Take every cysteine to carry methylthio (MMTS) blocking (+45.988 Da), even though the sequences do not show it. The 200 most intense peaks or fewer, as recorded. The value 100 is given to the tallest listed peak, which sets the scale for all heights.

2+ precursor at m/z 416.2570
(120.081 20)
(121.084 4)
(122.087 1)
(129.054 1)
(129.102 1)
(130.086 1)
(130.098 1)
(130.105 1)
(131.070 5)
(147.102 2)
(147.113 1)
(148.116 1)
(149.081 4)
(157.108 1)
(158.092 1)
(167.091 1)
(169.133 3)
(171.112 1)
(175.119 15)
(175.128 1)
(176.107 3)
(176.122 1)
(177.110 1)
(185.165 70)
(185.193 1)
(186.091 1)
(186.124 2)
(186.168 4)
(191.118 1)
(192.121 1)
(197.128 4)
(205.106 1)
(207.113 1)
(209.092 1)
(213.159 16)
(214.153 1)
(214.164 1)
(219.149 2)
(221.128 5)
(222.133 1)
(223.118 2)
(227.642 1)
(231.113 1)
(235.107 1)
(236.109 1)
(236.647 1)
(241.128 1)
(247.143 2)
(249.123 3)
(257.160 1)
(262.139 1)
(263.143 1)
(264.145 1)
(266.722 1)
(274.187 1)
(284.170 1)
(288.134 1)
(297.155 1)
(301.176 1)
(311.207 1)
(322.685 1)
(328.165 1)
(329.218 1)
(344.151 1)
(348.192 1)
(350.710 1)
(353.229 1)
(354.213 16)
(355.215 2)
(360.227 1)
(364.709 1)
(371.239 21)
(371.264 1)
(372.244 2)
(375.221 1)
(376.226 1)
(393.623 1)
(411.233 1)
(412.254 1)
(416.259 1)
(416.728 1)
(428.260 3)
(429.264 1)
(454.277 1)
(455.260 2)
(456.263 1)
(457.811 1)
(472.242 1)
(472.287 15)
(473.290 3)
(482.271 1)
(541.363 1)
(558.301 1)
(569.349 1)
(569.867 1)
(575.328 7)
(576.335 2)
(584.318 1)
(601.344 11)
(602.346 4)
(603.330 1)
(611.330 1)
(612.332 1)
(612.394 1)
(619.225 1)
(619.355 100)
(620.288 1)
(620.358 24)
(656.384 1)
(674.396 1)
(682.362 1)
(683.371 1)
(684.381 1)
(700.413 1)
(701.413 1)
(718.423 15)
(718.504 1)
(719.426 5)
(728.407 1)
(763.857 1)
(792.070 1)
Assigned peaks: 175.12 is y1, 274.19 is y2, 371.24 is y3, 472.29 is y4, 236.65 is y4^2, 619.36 is y5, 718.42 is y6, 213.16 is b2, 360.23 is b3, 157.11 is y1-18, 158.09 is y1-17, 257.16 is y2-17, 353.23 is y3-18, 354.21 is y3-17, 454.28 is y4-18, 455.26 is y4-17, 227.64 is y4-18^2, 601.34 is y5-18, 301.18 is y5-18^2, 700.41 is y6-18, 350.71 is y6-18^2, 185.17 is a2, 416.26 is prec^2, 169.13 is int(PV-28), 197.13 is int(PV), 219.15 is int(VF-28), 221.13 is int(FT-28), 231.11 is int(FT-18), 247.14 is int(VF), 249.12 is int(FT), 348.19 is int(VFT), 120.08 is Imm-F, 121.08 is Imm-F isotope, 122.09 is Imm-F 2nd isotope, 176.12 is y1 isotope, 214.16 is b2 isotope, 222.13 is int(FT-28) isotope, 355.22 is y3-17 isotope, 372.24 is y3 isotope, 456.26 is y4-17 isotope, 473.29 is y4 isotope, 602.35 is y5-18 isotope, 620.36 is y5 isotope, 701.41 is y6-18 isotope, 719.43 is y6 isotope
Suggested sequence: LVFTPVR
Reliability: secure, 99%
Mods: none; Elemental formula: C40H66N10O9; Mass error: -2.4 ppm; Matched intensity: 83%; Bond coverage: 6 of 6; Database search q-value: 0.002; From protein: Ig-like domain-containing protein (MARPO_0023s0068, A0A2R6XCJ3); Location: 1329-1335; Taxon: Marchantia polymorpha; Cleavage: one end was not made by the enzyme; Stretches of unproven order: none

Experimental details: Sample origin: Marchantia polymorpha. The peptides come from proteins digested with trypsin. Run on Orbitrap Exploris 480, fragmented with HCD.